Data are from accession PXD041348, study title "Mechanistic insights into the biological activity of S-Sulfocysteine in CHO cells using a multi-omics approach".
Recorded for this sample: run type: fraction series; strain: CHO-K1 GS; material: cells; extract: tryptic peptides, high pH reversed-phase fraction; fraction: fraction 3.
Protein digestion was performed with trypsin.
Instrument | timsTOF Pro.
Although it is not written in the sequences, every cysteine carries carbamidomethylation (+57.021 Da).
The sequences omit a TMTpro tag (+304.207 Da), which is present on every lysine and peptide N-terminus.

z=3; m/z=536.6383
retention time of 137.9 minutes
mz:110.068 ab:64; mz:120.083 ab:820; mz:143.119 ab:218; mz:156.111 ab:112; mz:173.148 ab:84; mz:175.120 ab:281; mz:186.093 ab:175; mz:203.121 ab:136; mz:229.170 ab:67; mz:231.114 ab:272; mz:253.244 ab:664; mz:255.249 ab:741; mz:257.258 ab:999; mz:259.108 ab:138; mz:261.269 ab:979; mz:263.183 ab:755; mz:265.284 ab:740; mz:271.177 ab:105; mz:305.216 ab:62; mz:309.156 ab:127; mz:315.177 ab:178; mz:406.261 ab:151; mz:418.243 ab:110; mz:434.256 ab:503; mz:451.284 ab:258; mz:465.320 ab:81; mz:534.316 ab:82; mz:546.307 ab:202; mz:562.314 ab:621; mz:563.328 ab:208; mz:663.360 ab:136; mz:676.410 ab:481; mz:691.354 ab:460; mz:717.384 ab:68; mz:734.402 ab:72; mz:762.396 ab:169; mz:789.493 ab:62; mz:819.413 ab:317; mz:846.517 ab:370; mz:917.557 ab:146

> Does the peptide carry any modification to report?
No, none to report.

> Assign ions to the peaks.
immonium F = 120.08 | y1 = 175.12 | y2-NH3 = 271.18 | whole tag = 305.22 | a1 = 406.26 | y3-NH3 = 418.24 | b1 = 434.26 | a2 = 534.32 | y4-NH3 = 546.31 | b2 = 562.31 | y4 = 563.33 | a3 = 663.36 | y5 = 676.41 | b3 = 691.35 | a4 = 734.40 | b4 = 762.40 | y6 = 789.49 | b5 = 819.41 | y7 = 846.52 | y8 = 917.56

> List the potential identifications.
EQEAGLLQFLR - 99%

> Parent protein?
Hsp70-binding protein 1 (LOC113837251, A0A3L7H5B7), residues 216 to 226.